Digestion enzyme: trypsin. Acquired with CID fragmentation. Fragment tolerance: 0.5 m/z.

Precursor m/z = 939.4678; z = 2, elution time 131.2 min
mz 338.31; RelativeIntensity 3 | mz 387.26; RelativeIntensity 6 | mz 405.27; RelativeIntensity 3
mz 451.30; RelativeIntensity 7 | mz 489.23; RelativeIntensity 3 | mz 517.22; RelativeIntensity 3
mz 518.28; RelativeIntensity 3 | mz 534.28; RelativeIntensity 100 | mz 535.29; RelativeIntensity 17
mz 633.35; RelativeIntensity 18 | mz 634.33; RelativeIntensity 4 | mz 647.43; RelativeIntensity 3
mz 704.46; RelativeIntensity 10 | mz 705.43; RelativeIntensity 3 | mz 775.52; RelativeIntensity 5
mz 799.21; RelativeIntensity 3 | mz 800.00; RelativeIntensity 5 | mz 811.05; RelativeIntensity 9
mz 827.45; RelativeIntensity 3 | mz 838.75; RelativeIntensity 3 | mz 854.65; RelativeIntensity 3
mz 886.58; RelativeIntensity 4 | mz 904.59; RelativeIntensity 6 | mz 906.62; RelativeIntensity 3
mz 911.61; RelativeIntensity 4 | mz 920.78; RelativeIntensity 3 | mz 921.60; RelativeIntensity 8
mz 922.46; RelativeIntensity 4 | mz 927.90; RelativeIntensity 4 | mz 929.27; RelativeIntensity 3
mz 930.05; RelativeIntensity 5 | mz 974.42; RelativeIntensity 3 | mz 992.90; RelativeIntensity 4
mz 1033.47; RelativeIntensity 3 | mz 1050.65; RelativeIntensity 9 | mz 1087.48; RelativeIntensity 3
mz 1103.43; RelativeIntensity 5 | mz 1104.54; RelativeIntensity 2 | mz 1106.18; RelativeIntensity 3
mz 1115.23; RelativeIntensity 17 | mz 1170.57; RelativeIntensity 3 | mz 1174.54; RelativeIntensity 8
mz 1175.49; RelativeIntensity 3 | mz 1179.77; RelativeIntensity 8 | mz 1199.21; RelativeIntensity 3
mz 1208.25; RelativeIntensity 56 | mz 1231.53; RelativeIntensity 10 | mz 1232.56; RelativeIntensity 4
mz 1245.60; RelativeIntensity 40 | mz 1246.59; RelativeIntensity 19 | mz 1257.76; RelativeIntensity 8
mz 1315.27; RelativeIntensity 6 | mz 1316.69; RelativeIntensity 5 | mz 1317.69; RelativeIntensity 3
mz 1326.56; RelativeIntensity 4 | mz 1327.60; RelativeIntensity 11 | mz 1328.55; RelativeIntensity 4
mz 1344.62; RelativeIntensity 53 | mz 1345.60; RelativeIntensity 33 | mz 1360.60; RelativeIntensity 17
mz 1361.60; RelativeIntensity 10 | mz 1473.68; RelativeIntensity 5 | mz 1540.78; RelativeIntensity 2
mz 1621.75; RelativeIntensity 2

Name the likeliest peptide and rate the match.
- [Carbamidomethyl]-LSFLDPDEEAGIPVYR - 85%

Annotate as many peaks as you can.
| m/z | ion |
|---|---|
| 338.31 | y2 |
| 387.26 | b3-H2O |
| 405.27 | b3 |
| 518.28 | b4 |
| 534.28 | y4 |
| 535.29 | y4 M+1 |
| 633.35 | b5 |
| 634.33 | b5 M+1 |
| 647.43 | y5 |
| 704.46 | y6 |
| 705.43 | y6 M+1 |
| 775.52 | y7 |
| 811.05 | y14++ |
| 827.45 | b7-H2O |
| 886.58 | y8-H2O |
| 904.59 | y8 |
| 974.42 | b8 |
| 1033.47 | y9 |
| 1103.43 | b9 |
| 1104.54 | b9 M+1 |
| 1174.54 | b10 |
| 1175.49 | b10 M+1 |
| 1231.53 | b11 |
| 1232.56 | b11 M+1 |
| 1245.60 | y11 |
| 1246.59 | y11 M+1 |
| 1316.69 | a12 |
| 1326.56 | b12-H2O |
| 1327.60 | b12-NH3 |
| 1328.55 | b12-NH3 M+1 |
| 1344.62 | b12 |
| 1345.60 | b12 M+1 |
| 1360.60 | y12 |
| 1361.60 | y12 M+1 |
| 1473.68 | y13 |
| 1540.78 | b14 |

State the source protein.
2-oxoisovalerate dehydrogenase subunit alpha (A0A8W8HNG8), residues 52 to 67 (other genes whose proteins hold it: 1).

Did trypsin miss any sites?
None present.

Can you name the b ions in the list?
b3, b4, b5, b8, b9, b10, b11, b12 and b14.